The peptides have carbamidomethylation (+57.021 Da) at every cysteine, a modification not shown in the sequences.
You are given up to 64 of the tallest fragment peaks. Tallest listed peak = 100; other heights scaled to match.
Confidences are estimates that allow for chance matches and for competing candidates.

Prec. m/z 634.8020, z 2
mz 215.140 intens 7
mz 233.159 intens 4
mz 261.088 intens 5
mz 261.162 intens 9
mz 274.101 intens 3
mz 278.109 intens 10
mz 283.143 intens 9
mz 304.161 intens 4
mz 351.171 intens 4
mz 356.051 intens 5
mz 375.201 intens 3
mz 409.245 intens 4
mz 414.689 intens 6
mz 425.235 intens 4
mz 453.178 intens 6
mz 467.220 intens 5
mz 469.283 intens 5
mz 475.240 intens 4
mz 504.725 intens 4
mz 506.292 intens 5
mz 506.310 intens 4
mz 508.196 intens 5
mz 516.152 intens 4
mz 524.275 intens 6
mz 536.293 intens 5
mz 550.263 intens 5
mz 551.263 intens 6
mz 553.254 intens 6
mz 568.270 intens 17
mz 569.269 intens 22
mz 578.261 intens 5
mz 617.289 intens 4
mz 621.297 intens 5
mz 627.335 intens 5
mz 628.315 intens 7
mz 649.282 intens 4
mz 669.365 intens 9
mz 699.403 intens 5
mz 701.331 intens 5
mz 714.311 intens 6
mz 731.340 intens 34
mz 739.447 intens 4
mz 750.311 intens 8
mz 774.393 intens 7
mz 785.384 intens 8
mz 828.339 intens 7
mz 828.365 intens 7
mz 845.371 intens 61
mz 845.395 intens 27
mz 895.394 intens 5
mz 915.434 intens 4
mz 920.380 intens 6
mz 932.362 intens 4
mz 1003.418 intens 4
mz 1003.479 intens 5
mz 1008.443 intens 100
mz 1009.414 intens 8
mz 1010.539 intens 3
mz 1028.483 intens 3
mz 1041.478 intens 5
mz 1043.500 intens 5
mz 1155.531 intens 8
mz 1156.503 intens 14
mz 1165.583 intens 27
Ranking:
* IFYNYTYER - firm
Molecular formula: C61H81N13O17
Explained intensity: 45%
Backbone bonds with an ion: 7 of 8
Protein match: Heptosyltransferase-2 (SAMN05444388_105265, A0A1M5P7M6)
Protein's organism: Flavobacterium johnsoniae
Measured neutral mass: 1267.589 Da
Stretches of unproven order: E8-R9
Fragment matches: 1008.443 -> y7, 845.371 -> y6, 731.340 -> y5, 568.270 -> y4, 261.162 -> b2, 1155.531 -> y8, 828.365 -> y6-NH3, 714.311 -> y5-NH3, 467.220 -> y3, 701.331 -> b5, 550.263 -> y4-H2O, 578.261 -> y8(2+), 504.725 -> y7(2+), 304.161 -> y2

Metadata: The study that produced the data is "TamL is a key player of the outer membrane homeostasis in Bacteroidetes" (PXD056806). Sampled organism(s): Flavobacterium johnsoniae. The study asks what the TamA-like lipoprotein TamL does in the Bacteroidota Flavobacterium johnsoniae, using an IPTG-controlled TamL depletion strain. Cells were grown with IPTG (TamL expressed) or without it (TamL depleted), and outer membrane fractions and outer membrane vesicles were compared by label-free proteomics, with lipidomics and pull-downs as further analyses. Sample details: medium: CYE medium. Protease for the digest: trypsin. Mass spectrometer: timsTOF Pro.